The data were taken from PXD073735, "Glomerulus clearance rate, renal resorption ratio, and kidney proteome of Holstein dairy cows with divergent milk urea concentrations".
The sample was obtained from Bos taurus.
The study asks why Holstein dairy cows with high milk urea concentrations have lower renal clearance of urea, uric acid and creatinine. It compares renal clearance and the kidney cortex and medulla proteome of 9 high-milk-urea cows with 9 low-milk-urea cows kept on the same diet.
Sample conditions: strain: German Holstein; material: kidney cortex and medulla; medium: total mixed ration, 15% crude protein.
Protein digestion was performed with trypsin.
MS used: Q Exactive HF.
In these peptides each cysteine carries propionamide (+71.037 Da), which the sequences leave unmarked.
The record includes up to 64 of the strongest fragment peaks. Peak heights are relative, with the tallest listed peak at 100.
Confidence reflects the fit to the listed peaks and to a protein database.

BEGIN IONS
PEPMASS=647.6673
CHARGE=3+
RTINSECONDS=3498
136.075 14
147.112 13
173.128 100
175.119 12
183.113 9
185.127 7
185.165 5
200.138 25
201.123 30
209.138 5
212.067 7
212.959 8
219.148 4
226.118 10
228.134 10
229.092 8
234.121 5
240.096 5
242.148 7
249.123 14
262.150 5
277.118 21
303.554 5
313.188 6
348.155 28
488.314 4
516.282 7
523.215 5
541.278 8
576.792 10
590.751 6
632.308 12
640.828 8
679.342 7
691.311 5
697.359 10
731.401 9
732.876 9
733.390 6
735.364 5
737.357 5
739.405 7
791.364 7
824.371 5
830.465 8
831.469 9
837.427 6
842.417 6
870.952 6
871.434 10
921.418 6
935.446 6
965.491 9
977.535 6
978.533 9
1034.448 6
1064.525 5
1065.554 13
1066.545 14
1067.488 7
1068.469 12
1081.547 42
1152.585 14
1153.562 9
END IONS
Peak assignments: y1 +K 147.112, y6 739.405, y9 +PAC 1081.547, y9(2+) 541.278, y10 +A 1152.585, y10(2+) 576.792, y11(2+) +Q 640.828, y12(2+) +L 697.359, y13(2+) +A 732.876, y15(2+) +FE 870.952, b2 +TV 201.123, y9-NH3 1064.525, y11-NH3(2+) 632.308, b2-H2O 183.113, a2 173.128, int AL 185.127, int NL-CO 200.138, int NL 228.134, int LQ 242.148, int FE-CO 249.123, int FE 277.118, int ALQ 313.188, int FEA 348.155
Possible sequences:
1. TVFEALQAPACHENLVK (99%)
Modifications: only the fixed ones
Molecular formula: C86H137N23O26S
Calculated mass: 1939.9826 Da
Error: -1.3 ppm
Bonds covered: 8 of 16
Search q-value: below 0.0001
From protein: AP-2 complex subunit alpha-2 (AP2A2, Q0VCK5)
Protein positions: 482-498
Protein's organism: Bos taurus
Precursor neutral mass: 1939.980 Da
Stretches of unproven order: T1-V2, F3-E4, P9-C11, H12-V16